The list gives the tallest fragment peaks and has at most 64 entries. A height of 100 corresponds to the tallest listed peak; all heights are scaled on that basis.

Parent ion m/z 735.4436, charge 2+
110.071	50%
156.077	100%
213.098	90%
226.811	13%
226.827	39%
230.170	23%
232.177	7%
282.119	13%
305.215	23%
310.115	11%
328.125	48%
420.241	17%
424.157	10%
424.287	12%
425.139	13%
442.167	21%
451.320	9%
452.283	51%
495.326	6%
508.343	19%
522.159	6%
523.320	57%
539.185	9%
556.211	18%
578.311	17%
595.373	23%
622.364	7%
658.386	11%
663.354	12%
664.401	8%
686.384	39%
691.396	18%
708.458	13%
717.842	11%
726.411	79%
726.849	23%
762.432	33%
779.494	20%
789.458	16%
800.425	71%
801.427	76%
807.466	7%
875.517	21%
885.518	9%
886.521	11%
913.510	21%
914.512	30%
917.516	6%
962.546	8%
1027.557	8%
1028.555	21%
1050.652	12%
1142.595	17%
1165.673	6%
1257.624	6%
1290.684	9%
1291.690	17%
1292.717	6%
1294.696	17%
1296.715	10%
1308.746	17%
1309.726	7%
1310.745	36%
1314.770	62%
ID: (tmtpro)-DGTIALSGK(tmtpro)
Confidence: high
Next best: none in contention
Modified residues: a TMTpro tag on the N-terminus and a TMTpro tag on K9 | Monoisotopic mass: 1468.8746 Da | Error: -1.4 ppm | Cleavages seen: 7 of 8 | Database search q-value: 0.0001 | Measured neutral mass: 1468.873 Da | Order taken from the database: G2-T3
Peak labels:
305.215 intact tag
420.241 b1
451.320 y1
508.343 y2
578.311 b3
595.373 y3
691.396 b4
708.458 y4
762.432 b5
779.494 y5
875.517 b6
962.546 b7
1050.652 y8

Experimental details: Proteolysis: trypsin. The mass spectrometer used for acquisition was Orbitrap Fusion Lumos.